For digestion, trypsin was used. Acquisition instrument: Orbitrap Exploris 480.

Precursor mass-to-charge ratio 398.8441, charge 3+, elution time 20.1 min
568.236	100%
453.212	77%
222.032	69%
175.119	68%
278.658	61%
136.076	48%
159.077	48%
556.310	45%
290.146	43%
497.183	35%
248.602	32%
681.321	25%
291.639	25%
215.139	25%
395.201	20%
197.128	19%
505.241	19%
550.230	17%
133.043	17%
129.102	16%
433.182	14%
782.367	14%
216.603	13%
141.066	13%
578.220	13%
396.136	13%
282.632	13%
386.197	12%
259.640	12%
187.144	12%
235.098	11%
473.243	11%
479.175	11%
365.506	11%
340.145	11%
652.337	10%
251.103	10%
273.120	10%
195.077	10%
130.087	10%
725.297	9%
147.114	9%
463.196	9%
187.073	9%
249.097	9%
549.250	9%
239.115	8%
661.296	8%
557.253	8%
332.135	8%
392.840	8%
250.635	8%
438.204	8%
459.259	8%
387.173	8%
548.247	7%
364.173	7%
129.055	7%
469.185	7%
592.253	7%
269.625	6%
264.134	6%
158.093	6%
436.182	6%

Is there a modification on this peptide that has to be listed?
Yes, it is modified: oxidation on M2.

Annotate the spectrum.
y4 = 568.236, y3 = 453.212, y1 = 175.119, imm. Y = 136.076, y2 = 290.146, b4-17 = 497.183, b4-18^2 = 248.602, y5 = 681.321, TL internal = 215.139, TL-18 internal = 197.128, y4-18 = 550.230, y6 = 782.367, b3-17 = 396.136, TL-28 internal = 187.144, y2-17 = 273.120, b6-17 = 725.297, b4-17^2 = 249.097, HT internal = 239.115, prec-18^3 = 392.840, y1-17 = 158.093, y3-17 = 436.182

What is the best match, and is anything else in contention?
QM[Oxidation]HTLDYDR
Assignment confidence: 98%

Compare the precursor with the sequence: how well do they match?
The theoretical m/z is 398.8451, which gives an error of -2.6 ppm.